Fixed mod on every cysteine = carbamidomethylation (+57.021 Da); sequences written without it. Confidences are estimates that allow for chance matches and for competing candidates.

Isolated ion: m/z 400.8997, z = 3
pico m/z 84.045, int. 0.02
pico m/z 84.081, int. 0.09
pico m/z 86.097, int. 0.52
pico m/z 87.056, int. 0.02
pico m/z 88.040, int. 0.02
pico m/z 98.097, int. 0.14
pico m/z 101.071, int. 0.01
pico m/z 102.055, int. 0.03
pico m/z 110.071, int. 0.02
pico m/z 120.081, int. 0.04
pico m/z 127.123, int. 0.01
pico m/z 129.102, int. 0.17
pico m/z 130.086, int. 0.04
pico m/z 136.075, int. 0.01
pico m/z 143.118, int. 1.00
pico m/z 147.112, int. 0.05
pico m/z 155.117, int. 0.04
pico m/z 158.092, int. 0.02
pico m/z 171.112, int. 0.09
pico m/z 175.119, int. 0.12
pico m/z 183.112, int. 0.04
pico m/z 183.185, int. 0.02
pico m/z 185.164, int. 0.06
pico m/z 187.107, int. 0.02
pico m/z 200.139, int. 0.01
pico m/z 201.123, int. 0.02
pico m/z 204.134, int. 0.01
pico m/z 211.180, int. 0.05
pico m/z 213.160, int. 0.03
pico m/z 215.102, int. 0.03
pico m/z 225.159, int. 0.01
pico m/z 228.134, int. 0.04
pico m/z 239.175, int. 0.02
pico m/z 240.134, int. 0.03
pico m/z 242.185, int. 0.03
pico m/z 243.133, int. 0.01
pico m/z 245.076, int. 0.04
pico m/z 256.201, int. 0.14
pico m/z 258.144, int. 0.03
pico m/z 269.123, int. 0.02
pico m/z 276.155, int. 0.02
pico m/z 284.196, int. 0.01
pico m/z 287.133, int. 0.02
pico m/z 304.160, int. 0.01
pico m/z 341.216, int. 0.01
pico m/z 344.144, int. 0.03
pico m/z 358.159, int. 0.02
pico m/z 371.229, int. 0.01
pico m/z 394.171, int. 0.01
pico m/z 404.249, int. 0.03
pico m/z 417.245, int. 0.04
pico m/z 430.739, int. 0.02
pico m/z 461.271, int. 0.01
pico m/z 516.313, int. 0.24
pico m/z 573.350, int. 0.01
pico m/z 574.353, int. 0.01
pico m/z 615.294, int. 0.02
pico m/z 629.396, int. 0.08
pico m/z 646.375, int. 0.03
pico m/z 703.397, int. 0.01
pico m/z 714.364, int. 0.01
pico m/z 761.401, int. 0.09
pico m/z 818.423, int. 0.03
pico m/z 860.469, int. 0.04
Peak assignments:
86.097: Imm-L/I
87.056: Imm-N
88.040: Imm-D
228.134: LGG internal
256.201: a3+
284.196: b3+
341.216: b4+
344.144: y3-NH3+
430.739: y7++
761.401: y6+
860.469: y7+
Best match: ILGGVRMINID
Assignment confidence: tentative
Measured neutral mass: 1199.677 Da

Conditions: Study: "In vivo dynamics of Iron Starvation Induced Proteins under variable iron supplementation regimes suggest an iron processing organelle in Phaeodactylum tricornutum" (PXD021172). Species: Phaeodactylum tricornutum. Sample details: material: cells. Digested with trypsin. The mass spectrometer used for acquisition was Q Exactive Plus.